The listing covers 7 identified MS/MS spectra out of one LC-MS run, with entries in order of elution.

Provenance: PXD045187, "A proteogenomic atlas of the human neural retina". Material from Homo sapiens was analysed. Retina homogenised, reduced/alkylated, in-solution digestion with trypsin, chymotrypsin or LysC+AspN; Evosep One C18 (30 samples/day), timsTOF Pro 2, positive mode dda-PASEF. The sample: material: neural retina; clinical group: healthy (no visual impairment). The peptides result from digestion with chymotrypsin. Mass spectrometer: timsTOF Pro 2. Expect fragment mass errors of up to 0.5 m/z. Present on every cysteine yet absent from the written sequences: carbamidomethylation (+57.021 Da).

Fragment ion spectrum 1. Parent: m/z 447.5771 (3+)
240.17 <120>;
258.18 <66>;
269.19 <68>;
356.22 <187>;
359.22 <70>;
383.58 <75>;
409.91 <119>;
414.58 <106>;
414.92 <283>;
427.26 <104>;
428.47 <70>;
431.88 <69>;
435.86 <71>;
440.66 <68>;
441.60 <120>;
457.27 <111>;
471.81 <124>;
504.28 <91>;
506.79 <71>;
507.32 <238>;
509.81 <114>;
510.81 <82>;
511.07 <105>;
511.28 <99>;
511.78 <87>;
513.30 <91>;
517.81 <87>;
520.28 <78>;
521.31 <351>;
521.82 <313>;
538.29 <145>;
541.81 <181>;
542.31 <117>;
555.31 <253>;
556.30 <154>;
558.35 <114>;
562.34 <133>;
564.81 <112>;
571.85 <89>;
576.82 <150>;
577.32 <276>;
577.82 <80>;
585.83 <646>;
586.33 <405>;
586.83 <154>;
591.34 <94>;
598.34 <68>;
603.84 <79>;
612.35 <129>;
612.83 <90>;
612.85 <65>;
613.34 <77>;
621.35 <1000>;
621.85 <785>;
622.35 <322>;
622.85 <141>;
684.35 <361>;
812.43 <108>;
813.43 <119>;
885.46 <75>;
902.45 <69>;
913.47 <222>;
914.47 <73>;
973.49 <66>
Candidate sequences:
* VAEKTKEQASHL: high
Modifications: none | Matched intensity: 38% | Backbone bonds with an ion: 10 of 11 | Protein's organism: Homo sapiens | Peptide ends: one end was not made by the enzyme
Fragment matches: y2 at 269.19, y3 at 356.22, y11+++ at 414.92, y4 at 427.26, parent-H2O+++ at 441.60, y8++ at 457.27, b5-H2O at 511.28, y9++ at 521.31, y5-NH3 at 538.29, y5 at 555.31, y10++ at 585.83, y11++ at 621.35, y6 at 684.35, y7 at 812.43, y8 at 913.47

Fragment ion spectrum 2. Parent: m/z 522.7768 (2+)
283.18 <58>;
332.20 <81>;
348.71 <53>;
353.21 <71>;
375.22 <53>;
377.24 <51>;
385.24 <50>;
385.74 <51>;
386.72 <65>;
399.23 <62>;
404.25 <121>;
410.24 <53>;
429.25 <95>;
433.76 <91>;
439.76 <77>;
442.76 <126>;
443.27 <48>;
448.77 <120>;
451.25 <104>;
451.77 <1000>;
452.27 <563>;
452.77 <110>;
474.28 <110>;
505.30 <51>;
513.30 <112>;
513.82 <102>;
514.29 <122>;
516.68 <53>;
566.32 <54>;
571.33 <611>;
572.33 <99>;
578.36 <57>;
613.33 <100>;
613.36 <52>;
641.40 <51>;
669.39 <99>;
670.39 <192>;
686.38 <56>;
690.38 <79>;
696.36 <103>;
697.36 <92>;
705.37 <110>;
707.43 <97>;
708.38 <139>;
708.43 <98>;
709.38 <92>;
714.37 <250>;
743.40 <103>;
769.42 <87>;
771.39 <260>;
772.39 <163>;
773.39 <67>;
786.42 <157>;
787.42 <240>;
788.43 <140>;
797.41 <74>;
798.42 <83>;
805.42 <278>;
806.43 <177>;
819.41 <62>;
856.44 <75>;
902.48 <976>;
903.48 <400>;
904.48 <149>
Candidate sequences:
* AAPPHPPSTGL: high
Modifications: none | Matched intensity: 47% | Backbone bonds with an ion: 6 of 10 | Protein's organism: Homo sapiens | Peptide ends: one end was not made by the enzyme
Fragment matches: y4 at 377.24, y9++ at 451.77, y5 or b5 at 474.28, parent-H2O++ at 513.82, y6 at 571.33, y6 isotope at 572.33, y7-H2O at 690.38, y7 at 708.38, y8-H2O at 787.42, y8-H2O isotope at 788.43, y8 at 805.42, y8 isotope at 806.43, b9 at 856.44, y9 at 902.48, y9 isotope at 903.48

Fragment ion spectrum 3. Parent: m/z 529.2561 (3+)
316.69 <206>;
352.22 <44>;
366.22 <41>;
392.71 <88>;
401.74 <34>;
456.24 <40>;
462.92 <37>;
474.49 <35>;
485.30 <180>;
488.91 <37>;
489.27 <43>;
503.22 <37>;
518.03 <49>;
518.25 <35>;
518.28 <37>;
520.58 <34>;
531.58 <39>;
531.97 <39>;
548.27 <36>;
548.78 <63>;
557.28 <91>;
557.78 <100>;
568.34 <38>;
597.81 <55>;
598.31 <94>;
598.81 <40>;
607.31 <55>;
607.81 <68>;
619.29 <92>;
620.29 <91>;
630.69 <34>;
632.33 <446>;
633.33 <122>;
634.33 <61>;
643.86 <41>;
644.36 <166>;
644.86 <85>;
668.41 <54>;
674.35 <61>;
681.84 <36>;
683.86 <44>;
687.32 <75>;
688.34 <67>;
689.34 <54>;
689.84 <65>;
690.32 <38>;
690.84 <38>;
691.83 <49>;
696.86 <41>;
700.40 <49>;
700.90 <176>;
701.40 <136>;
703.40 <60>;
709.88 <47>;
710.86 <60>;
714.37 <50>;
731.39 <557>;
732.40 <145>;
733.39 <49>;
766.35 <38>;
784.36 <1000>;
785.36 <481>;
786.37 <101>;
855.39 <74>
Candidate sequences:
* KNEIM(+15.99)VAPDKDYF: high
Modifications: oxidation on M5 | Matched intensity: 55% | Backbone bonds with an ion: 7 of 12 | Protein's organism: Homo sapiens | Peptide ends: one end was not made by the enzyme
Fragment matches: b5++ at 316.69, b6++ at 366.22, y6++ or b7-H2O++ at 392.71, b7++ at 401.74, b4 at 485.30, y10++ at 607.81, b5 at 632.33, b5 isotope at 633.33, y5 at 687.32, b12++ at 710.86, b6 at 731.39, b6 isotope at 732.40, y6 at 784.36, y6 isotope at 785.36, y7 at 855.39

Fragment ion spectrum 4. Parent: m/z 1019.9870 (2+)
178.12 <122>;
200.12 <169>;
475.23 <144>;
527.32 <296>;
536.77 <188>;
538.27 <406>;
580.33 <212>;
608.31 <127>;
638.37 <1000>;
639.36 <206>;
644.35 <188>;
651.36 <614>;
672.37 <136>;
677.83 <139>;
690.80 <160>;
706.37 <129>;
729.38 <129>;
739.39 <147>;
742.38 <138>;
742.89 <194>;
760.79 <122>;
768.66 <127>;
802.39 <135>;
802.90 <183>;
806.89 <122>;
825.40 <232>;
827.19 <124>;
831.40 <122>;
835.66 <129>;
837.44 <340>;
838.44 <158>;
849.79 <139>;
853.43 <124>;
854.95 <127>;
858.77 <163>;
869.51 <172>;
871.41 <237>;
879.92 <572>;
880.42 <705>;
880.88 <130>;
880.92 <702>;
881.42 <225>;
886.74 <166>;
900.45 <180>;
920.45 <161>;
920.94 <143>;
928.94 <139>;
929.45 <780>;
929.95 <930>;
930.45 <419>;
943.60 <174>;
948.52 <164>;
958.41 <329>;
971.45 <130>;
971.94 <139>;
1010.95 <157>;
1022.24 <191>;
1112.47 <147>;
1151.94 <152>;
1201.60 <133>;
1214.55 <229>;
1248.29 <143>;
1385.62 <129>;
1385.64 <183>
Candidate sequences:
* DARAIGSASEGAQSSLQEVY: fairly high
Modifications: none | Matched intensity: 25% | Backbone bonds with an ion: 8 of 19 | Protein's organism: Homo sapiens | Peptide ends: one end was not made by the enzyme
Fragment matches: b5 at 527.32, y4 at 538.27, y5 at 651.36, b8 at 742.38, y7 at 825.40, b18++ at 879.92, b19++ at 929.45, b10 at 958.41, parent-H2O++ at 1010.95, b13 at 1214.55

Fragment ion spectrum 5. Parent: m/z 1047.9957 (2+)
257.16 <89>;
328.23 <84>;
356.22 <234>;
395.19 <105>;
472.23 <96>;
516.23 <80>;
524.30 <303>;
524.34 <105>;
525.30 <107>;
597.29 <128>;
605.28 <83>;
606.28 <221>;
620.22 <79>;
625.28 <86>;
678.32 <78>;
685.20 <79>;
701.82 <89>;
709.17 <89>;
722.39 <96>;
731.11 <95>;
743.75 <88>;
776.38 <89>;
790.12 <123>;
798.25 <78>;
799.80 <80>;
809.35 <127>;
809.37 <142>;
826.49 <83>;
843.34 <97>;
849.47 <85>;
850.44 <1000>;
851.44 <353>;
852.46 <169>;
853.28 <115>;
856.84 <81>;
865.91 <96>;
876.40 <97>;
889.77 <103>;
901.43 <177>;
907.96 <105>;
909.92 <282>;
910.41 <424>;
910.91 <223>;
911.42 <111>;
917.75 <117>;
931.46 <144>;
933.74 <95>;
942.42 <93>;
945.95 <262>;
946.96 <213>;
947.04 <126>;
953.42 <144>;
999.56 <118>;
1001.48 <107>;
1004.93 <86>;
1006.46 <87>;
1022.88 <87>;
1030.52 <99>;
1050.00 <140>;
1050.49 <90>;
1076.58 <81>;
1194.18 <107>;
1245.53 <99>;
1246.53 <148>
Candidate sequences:
* GQAVPAPTGAPPGGQPDYSAAW: fairly high
Modifications: none | Matched intensity: 29% | Backbone bonds with an ion: 7 of 21 | Protein's organism: Homo sapiens | Peptide ends: one end was not made by the enzyme
Fragment matches: b3 at 257.16, a4 at 328.23, b4 at 356.22, b6 at 524.30, y5 at 597.29, y14-H2O++ at 678.32, b8 at 722.39, y7 at 809.37, b10 at 850.44, b10 isotope at 851.44, y12 at 1245.53

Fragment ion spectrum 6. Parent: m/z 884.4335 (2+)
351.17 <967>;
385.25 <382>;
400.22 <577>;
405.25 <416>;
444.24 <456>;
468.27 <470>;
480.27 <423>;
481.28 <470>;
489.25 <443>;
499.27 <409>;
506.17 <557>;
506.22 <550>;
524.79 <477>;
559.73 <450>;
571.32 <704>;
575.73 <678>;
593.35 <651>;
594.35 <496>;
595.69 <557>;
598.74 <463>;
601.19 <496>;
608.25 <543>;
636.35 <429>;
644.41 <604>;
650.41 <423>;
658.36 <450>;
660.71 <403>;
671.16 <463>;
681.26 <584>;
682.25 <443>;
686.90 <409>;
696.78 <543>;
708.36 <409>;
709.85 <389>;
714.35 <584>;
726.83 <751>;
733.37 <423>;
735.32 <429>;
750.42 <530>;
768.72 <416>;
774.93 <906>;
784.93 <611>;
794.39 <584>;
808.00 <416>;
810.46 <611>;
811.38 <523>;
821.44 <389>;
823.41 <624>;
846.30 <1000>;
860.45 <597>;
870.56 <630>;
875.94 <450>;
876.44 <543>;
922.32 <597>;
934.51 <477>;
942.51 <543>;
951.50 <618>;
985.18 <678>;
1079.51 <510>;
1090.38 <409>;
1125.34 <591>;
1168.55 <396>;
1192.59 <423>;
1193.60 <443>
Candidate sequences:
* SASGSVSIEEIDLEGKF: high
Modifications: none | Matched intensity: 12% | Backbone bonds with an ion: 8 of 16 | Protein's organism: Homo sapiens | Peptide ends: one end was not made by the enzyme
Fragment matches: y3 at 351.17, y4 at 480.27, b6 at 489.25, y5 at 593.35, y6 at 708.36, y7 at 821.44, y9 at 1079.51, y10 at 1192.59

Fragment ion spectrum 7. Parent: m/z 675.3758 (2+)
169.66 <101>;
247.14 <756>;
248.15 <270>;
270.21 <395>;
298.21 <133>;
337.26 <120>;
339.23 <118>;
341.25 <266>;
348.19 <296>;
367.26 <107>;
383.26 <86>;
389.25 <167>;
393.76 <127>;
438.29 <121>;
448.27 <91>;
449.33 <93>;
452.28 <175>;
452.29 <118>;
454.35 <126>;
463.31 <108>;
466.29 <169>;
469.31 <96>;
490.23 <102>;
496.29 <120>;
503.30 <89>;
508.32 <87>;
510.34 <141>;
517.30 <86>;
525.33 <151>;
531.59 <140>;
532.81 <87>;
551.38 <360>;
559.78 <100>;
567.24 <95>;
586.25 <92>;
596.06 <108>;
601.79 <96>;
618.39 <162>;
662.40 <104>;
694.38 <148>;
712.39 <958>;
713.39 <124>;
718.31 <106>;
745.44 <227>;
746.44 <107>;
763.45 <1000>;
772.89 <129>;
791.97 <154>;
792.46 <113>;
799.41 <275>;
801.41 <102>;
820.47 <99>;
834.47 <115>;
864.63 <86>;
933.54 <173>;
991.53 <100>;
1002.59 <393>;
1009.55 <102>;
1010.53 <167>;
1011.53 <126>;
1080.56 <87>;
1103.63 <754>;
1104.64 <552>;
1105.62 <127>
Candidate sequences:
* GLVAPISPGPLTPM: high
Modifications: none | Matched intensity: 46% | Backbone bonds with an ion: 8 of 13 | Protein's organism: Homo sapiens | Peptide ends: one end was not made by the enzyme
Fragment matches: y2 at 247.14, b3 at 270.21, b4 at 341.25, y3 at 348.19, b5 at 438.29, b6 at 551.38, y7-H2O at 694.38, y7 at 712.39, y7 isotope at 713.39, b9 at 792.46, y8 at 799.41, y10-H2O at 991.53, b11 at 1002.59, y10 at 1009.55, y11 at 1080.56, b12 at 1103.63, b12 isotope at 1104.64